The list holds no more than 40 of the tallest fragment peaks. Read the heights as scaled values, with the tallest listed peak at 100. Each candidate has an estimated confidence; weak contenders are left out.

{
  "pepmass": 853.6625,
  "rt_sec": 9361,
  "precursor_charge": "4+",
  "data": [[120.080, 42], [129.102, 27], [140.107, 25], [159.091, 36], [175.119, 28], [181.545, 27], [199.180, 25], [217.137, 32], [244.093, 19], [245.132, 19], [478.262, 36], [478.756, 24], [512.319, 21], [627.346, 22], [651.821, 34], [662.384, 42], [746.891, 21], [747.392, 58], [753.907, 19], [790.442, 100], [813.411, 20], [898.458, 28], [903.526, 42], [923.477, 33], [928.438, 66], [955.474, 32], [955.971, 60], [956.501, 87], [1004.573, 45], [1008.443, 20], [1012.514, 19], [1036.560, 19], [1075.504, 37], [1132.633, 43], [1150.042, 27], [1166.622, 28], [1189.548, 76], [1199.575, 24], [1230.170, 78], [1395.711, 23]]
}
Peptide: RLLEDGEDFNLGDALDSSNSMQTIQK[+56.0262]TTTR - 40%
Labelled peaks: 790.442 -> y6 | 1189.548 -> b10 | 928.438 -> b8 | 1004.573 -> y8 | 1132.633 -> y9 | 662.384 -> y5 | 903.526 -> y7 | 120.080 -> immonium F | 1075.504 -> b9 | 478.262 -> y4 | 651.821 -> b11^2 | 175.119 -> y1 | 627.346 -> b5 | 512.319 -> b4 | 813.411 -> b7 | 244.093 -> internal-GDA

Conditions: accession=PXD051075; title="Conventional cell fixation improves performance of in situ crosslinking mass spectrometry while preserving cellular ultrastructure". Species in the dataset: Escherichia coli and Homo sapiens. Conditions of this sample: strain: A549; material: cells; treatment: no fixation; dose: 1 mM labeling reagent; time: 30 min labeling; medium: Ham's F-12K with 10% FBS. Cleavage enzyme: trypsin. Which instrument and fragmentation? Orbitrap Eclipse and HCD.